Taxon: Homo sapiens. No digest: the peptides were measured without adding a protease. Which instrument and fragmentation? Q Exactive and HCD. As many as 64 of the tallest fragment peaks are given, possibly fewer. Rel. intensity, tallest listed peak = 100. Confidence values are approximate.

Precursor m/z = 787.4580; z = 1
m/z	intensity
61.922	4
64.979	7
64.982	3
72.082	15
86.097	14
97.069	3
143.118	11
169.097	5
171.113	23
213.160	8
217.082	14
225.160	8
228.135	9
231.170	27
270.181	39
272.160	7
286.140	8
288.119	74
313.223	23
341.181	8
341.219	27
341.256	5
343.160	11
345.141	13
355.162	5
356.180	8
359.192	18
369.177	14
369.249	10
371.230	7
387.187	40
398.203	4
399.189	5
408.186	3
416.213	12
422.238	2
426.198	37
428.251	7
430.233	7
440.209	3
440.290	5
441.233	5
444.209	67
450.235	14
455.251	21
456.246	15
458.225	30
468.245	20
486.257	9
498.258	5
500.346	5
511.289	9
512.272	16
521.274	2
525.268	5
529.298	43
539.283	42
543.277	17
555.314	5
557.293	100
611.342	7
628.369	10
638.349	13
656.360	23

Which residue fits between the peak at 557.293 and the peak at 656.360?
Spacing 99.067 -> valine (V), residue mass 99.068.

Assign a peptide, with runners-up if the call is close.
1. TDAVGIVL, probability 99%

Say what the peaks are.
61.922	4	n/a
64.979	7	n/a
64.982	3	n/a
72.082	15	imm(V)
86.097	14	imm(L/I)
97.069	3	n/a
143.118	11	internal AV-CO
169.097	5	n/a
171.113	23	internal AV
213.160	8	y2-H2O+
217.082	14	b2+
225.160	8	n/a
228.135	9	internal AVG
231.170	27	y2+
270.181	39	internal VGI
272.160	7	n/a
286.140	8	internal DAV
288.119	74	b3+
313.223	23	n/a
341.181	8	n/a
341.219	27	internal AVGI
341.256	5	n/a
343.160	11	internal DAVG
345.141	13	n/a
355.162	5	n/a
356.180	8	n/a
359.192	18	a4+
369.177	14	b4-H2O+
369.249	10	internal VGIV
371.230	7	n/a
387.187	40	b4+
398.203	4	n/a
399.189	5	n/a
408.186	3	n/a
416.213	12	a5+
422.238	2	n/a
426.198	37	b5-H2O+
428.251	7	n/a
430.233	7	n/a
440.209	3	n/a
440.290	5	n/a
441.233	5	n/a
444.209	67	b5+
450.235	14	n/a
455.251	21	n/a
456.246	15	n/a
458.225	30	n/a
468.245	20	n/a
486.257	9	n/a
498.258	5	n/a
500.346	5	y5+
511.289	9	n/a
512.272	16	n/a
521.274	2	n/a
525.268	5	n/a
529.298	43	a6+
539.283	42	b6-H2O+
543.277	17	n/a
555.314	5	n/a
557.293	100	b6+
611.342	7	n/a
628.369	10	a7+
638.349	13	b7-H2O+
656.360	23	b7+